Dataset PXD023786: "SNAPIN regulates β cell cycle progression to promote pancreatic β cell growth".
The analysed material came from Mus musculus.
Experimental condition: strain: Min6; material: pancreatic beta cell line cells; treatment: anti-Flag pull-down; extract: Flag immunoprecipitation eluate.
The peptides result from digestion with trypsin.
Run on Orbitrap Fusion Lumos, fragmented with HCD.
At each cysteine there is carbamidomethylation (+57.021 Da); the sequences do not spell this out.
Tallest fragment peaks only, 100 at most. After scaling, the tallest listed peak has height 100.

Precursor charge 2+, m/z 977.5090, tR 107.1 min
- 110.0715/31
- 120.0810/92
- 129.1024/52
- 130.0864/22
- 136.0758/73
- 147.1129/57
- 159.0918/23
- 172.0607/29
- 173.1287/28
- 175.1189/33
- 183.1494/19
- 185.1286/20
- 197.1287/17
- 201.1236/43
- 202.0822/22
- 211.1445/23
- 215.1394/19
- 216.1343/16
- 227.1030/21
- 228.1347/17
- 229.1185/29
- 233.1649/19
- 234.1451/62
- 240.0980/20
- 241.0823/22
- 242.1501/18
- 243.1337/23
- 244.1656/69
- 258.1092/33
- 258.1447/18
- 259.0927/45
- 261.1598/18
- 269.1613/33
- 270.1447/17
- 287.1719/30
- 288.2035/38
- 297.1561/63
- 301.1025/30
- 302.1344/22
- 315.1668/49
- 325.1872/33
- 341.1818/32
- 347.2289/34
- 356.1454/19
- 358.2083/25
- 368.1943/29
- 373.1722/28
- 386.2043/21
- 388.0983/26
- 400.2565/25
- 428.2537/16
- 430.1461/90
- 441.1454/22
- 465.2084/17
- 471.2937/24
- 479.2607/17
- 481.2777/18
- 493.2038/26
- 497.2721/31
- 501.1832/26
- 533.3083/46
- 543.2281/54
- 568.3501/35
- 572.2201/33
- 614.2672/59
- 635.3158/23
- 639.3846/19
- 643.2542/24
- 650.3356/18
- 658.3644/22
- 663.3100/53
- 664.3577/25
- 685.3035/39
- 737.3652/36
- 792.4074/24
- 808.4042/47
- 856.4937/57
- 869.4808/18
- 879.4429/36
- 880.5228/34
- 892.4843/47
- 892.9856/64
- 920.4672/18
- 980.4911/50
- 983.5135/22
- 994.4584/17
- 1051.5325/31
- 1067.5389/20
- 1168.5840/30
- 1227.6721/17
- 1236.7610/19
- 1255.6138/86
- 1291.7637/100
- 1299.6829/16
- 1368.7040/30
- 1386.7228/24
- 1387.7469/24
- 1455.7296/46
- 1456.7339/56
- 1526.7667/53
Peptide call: GGSILASLSTFQQMWISK, probability 99%
Chemical formula: C88H140N22O26S
Monoisotopic mass: 1953.0030 Da
Bond coverage: 14 of 17
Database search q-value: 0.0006
Measured neutral mass: 1953.003 Da
Specificity: one end was not made by the enzyme
Order not shown by the fragments: G1-S3, Q13-M14
Ions assigned:
- 120.08: imm(F)
- 129.10: y1-H2O
- 130.09: y1-NH3
- 147.11: y1
- 159.09: imm(W)
- 202.08: b3
- 216.13: y2-H2O
- 234.15: y2
- 258.14: int. GSI
- 287.17: a4
- 297.16: b4-H2O
- 315.17: b4
- 347.23: y3
- 400.26: a5
- 428.25: b5
- 481.28: b6-H2O
- 533.31: y4
- 792.41: y6
- 869.48: b10-H2O
- 920.47: y7
- 1067.54: y8
- 1168.58: y9
- 1255.61: y10
- 1368.70: y11
- 1455.73: y12
- 1456.73: y12 isotope
- 1526.77: y13